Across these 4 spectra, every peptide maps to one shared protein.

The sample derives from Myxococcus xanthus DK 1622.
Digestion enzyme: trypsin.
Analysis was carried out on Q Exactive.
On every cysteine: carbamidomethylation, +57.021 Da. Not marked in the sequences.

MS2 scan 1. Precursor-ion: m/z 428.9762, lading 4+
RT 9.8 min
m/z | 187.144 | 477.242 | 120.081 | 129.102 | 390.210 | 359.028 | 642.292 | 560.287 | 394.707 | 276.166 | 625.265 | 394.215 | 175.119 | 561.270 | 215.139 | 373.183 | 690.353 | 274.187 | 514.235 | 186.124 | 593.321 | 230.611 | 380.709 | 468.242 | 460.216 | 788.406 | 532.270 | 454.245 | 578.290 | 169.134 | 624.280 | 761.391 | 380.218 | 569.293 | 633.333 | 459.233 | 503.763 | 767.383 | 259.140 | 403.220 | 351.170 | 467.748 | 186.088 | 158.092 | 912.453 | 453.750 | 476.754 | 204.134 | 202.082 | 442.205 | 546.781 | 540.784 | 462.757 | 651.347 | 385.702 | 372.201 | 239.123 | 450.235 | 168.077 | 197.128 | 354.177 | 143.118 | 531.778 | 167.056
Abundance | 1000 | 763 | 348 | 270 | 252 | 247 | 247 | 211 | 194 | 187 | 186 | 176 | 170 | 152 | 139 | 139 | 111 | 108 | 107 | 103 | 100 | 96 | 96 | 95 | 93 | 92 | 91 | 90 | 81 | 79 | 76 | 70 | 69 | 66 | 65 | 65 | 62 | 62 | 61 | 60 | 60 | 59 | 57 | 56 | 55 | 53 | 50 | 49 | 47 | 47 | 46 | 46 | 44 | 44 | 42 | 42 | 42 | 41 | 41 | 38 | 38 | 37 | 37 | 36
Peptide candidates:
1. QGGKPVTHFAGGVSNTR: 0.99
Peak labels: 175.119: y1, 276.166: y2, 390.210: y3, 477.242: y4, 239.123: y4++, 633.333: y6, 690.353: y7, 761.391: y8, 186.088: b2, 403.220: b8++, 476.754: b9++, 540.784: b11++, 569.293: b12++, 259.140: y2-NH3, 372.201: y3-H2O, 373.183: y3-NH3, 459.233: y4-H2O, 460.216: y4-NH3, 230.611: y4-NH3++, 168.077: b2-H2O, 354.177: b4-NH3, 651.347: b7-NH3, 788.406: b8-NH3, 394.215: b8-H2O++, 394.707: b8-NH3++, 467.748: b9-H2O++, 468.242: b9-NH3++, 503.763: b10-NH3++, 531.778: b11-H2O++, 532.270: b11-NH3++, 560.287: b12-H2O++, 158.092: a2, 169.134: int(PV-CO), 186.124: int(GK), 197.128: int(PV), 202.082: int(SN), 120.081: immonium F

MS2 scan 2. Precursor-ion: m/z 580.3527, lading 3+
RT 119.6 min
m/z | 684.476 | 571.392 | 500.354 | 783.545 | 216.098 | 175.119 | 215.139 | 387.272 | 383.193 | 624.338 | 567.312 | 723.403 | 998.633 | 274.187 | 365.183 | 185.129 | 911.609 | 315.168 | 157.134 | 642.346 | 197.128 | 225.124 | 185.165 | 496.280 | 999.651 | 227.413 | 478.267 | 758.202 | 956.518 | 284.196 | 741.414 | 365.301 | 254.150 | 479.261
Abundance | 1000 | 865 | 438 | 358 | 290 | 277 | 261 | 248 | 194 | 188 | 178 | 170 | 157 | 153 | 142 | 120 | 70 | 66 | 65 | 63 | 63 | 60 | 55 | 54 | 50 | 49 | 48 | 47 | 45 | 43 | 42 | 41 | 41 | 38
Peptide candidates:
1. ELGTLAGVSQVLALLVR: 0.99
Peak labels: 175.119: y1, 274.187: y2, 387.272: y3, 500.354: y4, 571.392: y5, 684.476: y6, 783.545: y7, 911.609: y8, 998.633: y9, 642.346: b7, 741.414: b8, 225.124: b2-H2O, 383.193: b4-H2O, 496.280: b5-H2O, 567.312: b6-H2O, 624.338: b7-H2O, 723.403: b8-H2O, 215.139: a2, 157.134: int(LA-CO), 185.129: int(LA), 216.098: int(SQ), 284.196: int(VLA), 315.168: int(VSQ)

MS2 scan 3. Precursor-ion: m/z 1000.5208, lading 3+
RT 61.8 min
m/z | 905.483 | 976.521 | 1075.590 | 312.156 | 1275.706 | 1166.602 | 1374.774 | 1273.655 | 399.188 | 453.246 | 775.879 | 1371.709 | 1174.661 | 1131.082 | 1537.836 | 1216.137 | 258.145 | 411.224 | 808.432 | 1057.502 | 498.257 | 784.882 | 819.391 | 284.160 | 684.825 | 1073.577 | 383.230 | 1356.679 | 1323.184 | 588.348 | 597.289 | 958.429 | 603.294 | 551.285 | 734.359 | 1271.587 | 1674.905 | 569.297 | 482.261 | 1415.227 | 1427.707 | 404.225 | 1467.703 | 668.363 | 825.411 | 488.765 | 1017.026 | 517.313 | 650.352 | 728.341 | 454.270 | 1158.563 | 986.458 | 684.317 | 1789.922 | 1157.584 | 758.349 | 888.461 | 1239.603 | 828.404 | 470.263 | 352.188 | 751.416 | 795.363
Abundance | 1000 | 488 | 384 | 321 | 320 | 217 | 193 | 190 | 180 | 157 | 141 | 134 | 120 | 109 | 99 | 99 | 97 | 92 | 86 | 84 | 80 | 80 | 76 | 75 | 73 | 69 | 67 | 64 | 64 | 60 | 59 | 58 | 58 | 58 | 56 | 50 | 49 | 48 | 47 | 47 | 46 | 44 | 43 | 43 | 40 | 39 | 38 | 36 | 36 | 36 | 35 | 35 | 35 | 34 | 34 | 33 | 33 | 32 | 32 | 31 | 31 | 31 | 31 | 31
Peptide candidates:
1. GISPVDVADLTAADHYVTVVAPGYALTQR: 0.99
Peak labels: 404.225: y3, 517.313: y4, 588.348: y5, 751.416: y6, 808.432: y7, 905.483: y8, 453.246: y8++, 976.521: y9, 488.765: y9++, 1075.590: y10, 1174.661: y11, 1275.706: y12, 1374.774: y13, 1537.836: y14, 1674.905: y15, 1789.922: y16, 1017.026: y19++, 1073.577: y20++, 1131.082: y21++, 1166.602: y22++, 1216.137: y23++, 1273.655: y24++, 1323.184: y25++, 1371.709: y26++, 1415.227: y27++, 258.145: b3, 454.270: b5, 569.297: b6, 668.363: b7, 888.461: y8-NH3, 551.285: b6-H2O, 650.352: b7-H2O, 284.160: int(SPV), 312.156: int(PVD), 399.188: int(SPVD), 411.224: int(PVDV), 482.261: int(PVDVA), 597.289: int(PVDVAD)

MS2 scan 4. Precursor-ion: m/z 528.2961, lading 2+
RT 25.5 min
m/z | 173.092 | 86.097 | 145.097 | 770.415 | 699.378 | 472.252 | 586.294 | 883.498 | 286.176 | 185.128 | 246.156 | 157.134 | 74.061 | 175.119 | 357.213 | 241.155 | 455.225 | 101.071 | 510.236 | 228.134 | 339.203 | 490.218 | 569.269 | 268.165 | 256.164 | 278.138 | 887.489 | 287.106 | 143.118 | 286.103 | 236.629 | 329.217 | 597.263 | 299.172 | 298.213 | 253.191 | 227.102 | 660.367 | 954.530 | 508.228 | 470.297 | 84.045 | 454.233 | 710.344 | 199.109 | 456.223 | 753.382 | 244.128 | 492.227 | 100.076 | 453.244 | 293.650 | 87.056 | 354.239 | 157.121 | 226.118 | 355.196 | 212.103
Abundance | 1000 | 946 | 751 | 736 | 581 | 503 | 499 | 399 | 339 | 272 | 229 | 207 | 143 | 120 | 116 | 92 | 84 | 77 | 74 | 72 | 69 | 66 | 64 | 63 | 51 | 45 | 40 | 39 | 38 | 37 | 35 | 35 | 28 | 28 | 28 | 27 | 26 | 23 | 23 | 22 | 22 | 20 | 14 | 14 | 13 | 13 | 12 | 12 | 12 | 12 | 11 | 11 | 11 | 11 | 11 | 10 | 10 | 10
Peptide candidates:
1. TALALNPEAR: 0.99
Peak labels: 175.119: y1, 246.156: y2, 472.252: y4, 586.294: y5, 293.650: y5++, 699.378: y6, 770.415: y7, 883.498: y8, 954.530: y9, 173.092: b2, 286.176: b3, 357.213: b4, 470.297: b5, 455.225: y4-NH3, 569.269: y5-NH3, 753.382: y7-NH3, 268.165: b3-H2O, 339.203: b4-H2O, 74.061: a1, 145.097: a2, 329.217: a4, 157.134: int(AL-CO), 185.128: int(AL), 199.109: int(PE-CO), 212.103: int(NP), 227.102: int(PE), 228.134: int(LN), 256.164: int(ALA), 298.213: int(LAL), 299.172: int(ALN), 84.045: immonium E-H2O, 86.097: immonium L/I, 87.056: immonium N

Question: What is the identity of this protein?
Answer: PEGA domain-containing protein (MXAN_5743, Q1D0E3).

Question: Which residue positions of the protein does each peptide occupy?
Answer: TALALNPEAR (179-188), GISPVDVADLTAADHYVTVVAPGYALTQR (236-264), ELGTLAGVSQVLALLVR (306-322), QGGKPVTHFAGGVSNTR (377-393).

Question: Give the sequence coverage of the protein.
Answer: Residues covered: 73; residues in the protein: 608; coverage: 12%.